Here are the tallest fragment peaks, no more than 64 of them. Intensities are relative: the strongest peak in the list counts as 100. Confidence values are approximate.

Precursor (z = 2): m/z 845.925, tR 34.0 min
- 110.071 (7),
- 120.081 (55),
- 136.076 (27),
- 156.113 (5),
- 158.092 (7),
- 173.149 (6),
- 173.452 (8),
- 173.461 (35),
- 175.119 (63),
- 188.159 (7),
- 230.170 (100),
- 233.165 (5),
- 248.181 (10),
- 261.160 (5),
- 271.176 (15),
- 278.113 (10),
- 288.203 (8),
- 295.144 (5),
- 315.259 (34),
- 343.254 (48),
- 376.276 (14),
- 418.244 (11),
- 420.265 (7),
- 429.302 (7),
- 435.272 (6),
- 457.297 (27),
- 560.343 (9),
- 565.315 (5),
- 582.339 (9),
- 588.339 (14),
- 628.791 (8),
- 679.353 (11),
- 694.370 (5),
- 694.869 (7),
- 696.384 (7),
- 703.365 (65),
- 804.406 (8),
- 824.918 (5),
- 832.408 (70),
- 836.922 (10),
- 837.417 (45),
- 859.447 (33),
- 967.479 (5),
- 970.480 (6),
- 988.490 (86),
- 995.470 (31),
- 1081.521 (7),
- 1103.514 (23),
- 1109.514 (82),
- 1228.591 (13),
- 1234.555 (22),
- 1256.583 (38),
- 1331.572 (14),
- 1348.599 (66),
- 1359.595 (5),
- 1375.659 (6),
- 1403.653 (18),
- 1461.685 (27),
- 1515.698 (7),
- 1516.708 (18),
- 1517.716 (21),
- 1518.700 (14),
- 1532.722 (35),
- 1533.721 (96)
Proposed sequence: [TMT6plex]-LNMDEYNFFLR
Confidence: 99%
Intensity explained: 76%; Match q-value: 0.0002; From protein: Dynein axonemal heavy chain 2 (DNAH2, Q9P225); Position in protein: 3701-3711; Organism: Homo sapiens; Observed mass: 1689.835 Da; Order not fixed by the main ion series: none
Peak identities:
imm F: 120.081
imm Y: 136.076
y1-NH3: 158.092
y1: 175.119
intact tag: 230.170
int. FL-CO: 233.165
int. FL: 261.160
y2-NH3: 271.176
int. YN: 278.113
y2: 288.203
int. FF: 295.144
a1: 315.259
b1: 343.254
y3-NH3: 418.244
a2: 429.302
y3: 435.272
b2: 457.297
a3: 560.343
y4-NH3: 565.315
y4: 582.339
b3: 588.339
y5-NH3: 679.353
y5: 696.384
b4: 703.365
b5: 832.408
p-H2O++: 836.922
p-NH3++: 837.417
y6: 859.447
a6: 967.479
y7-H2O: 970.480
y7: 988.490
b6: 995.470
a7: 1081.521
y8: 1103.514
b7: 1109.514
a8: 1228.591
y9: 1234.555
b8: 1256.583
y10-NH3: 1331.572
y10: 1348.599
a9: 1375.659
b9: 1403.653

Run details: The sample material stems from Homo sapiens. Recorded for this sample: material: sperm from semen; clinical group: normal. Proteolysis: trypsin. The mass spectrometer used was Orbitrap Fusion, with HCD as the fragmentation method.